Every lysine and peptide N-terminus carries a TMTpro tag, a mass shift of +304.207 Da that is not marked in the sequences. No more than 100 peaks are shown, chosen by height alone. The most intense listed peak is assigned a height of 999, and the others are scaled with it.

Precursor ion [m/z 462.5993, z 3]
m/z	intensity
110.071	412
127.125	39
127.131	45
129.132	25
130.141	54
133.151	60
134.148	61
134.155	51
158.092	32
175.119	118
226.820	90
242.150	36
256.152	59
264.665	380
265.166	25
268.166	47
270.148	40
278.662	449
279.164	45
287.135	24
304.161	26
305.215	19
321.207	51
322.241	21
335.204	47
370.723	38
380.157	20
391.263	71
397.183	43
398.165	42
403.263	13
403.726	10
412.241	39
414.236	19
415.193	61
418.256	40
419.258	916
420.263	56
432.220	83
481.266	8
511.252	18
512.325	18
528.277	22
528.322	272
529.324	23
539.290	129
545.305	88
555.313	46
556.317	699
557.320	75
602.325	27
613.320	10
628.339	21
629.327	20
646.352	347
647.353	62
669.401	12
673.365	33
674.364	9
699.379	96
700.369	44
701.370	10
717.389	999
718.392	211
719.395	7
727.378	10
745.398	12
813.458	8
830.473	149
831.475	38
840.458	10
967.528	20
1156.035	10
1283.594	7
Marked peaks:
- 110.071: immonium H
- 127.125: reporter ion
- 127.131: reporter ion
- 129.132: reporter ion
- 130.141: reporter ion
- 133.151: reporter ion
- 134.148: reporter ion
- 134.155: reporter ion
- 158.092: y1-NH3+
- 175.119: y1+
- 242.150: int. LQ
- 270.148: b2-NH3++
- 278.662: b2++
- 279.164: b2++ M+1
- 287.135: y2-NH3+
- 304.161: y2+
- 305.215: intact tag
- 335.204: b3++
- 370.723: b4++
- 391.263: a1+
- 412.241: b5-H2O++
- 414.236: int. ATLQ
- 415.193: y3-NH3+
- 419.258: b1+
- 420.263: b1+ M+1
- 432.220: y3+
- 528.277: y4-NH3+
- 528.322: a2+
- 529.324: a2+ M+1
- 539.290: b2-NH3+
- 545.305: y4+
- 556.317: b2+
- 557.320: b2+ M+1
- 628.339: y5-H2O+
- 629.327: y5-NH3+
- 646.352: y5+
- 647.353: y5+ M+1
- 669.401: b3+
- 699.379: y6-H2O+
- 700.369: y6-NH3+
- 701.370: y6-NH3+ M+1
- 717.389: y6+
- 718.392: y6+ M+1
- 719.395: y6+ M+2
- 830.473: y7+
- 831.475: y7+ M+1
- 967.528: y8+
Likeliest peptide: NHIATLQER
Reliability: 99%
Other candidates: none
Molecular formula: C53[13C]7H101N17[15N]2O18
Calculated mass: 1384.7748 Da
Precursor error: +1.0 ppm
Intensity explained: 85%
Neutral mass: 1384.776 Da
Residues the ladder does not order: none

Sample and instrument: The digest was prepared with trypsin. The instrument used was Orbitrap Fusion Lumos.